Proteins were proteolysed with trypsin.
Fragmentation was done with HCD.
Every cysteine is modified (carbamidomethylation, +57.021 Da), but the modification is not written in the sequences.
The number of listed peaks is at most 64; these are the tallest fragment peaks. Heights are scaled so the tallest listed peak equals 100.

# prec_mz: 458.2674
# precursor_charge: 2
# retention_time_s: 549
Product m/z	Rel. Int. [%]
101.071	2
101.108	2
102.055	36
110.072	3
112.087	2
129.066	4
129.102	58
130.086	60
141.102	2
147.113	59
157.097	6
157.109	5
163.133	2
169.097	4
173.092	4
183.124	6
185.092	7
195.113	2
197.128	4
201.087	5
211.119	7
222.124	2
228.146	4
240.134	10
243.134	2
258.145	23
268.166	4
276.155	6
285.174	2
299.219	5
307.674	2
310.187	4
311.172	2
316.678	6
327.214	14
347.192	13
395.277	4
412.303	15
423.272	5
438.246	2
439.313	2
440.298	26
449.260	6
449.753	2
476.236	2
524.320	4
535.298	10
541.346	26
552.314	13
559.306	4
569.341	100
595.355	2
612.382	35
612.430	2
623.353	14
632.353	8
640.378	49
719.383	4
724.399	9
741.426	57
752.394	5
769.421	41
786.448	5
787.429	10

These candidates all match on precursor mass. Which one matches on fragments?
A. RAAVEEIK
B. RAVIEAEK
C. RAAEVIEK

B
Compare the matched b and y ions: 3 for A, 11 for B and 5 for C.

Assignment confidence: confident, 99%
Assignments: 147.113 = y1 | 276.155 = y2 | 347.192 = y3 | 476.236 = y4 | 228.146 = b2 | 327.214 = b3 | 440.298 = b4 | 569.341 = b5 | 285.174 = b5(2+) | 640.378 = b6 | 769.421 = b7 | 129.102 = y1-H2O | 130.086 = y1-NH3 | 258.145 = y2-H2O | 211.119 = b2-NH3 | 310.187 = b3-NH3 | 423.272 = b4-NH3 | 552.314 = b5-NH3 | 623.353 = b6-NH3 | 752.394 = b7-NH3 | 299.219 = a3 | 412.303 = a4 | 541.346 = a5 | 612.382 = a6 | 741.426 = a7 | 449.260 = prec-H2O(2+) | 449.753 = prec-NH3(2+) | 173.092 = internal EA-CO | 201.087 = internal EA | 243.134 = internal IE | 101.108 = immonium K | 102.055 = immonium E | 112.087 = immonium R-NH3